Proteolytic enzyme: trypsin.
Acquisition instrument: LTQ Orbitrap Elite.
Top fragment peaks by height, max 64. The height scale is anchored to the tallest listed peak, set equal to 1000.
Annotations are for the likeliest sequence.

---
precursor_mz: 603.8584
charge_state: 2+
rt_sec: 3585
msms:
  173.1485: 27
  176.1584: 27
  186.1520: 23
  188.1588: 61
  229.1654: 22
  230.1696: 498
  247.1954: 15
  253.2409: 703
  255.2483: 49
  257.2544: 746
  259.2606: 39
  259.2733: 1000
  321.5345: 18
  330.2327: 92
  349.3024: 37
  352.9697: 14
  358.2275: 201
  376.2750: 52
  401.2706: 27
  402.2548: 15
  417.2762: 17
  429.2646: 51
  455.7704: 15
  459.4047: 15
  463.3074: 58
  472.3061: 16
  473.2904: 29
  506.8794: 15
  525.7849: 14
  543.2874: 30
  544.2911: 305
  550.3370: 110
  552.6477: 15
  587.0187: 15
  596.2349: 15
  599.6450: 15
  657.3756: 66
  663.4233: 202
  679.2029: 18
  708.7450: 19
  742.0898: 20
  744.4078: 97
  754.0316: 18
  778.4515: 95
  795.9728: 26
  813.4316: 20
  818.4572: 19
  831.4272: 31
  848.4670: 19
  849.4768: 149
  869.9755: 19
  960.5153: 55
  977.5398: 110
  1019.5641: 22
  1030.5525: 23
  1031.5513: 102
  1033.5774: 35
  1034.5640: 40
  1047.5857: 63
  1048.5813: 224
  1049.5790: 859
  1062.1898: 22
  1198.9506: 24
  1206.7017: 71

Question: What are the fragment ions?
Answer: 376.28 y1, 463.31 y2, 550.34 y3, 663.42 y4, 778.45 y5, 358.23 b1, 429.26 b2, 544.29 b3, 657.38 b4, 744.41 b5, 813.43 b6-H2O, 330.23 a1, 401.27 a2, 1206.70 precursor, 230.17 whole tag

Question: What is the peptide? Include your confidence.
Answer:
1. [+229.1629]-QADLSSK[+229.1629] | 0.99

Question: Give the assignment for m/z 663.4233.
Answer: It is y4 at m/z 663.4233: the last 4 residues (LSSK), charge 1+.

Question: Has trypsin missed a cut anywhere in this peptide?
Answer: None were missed.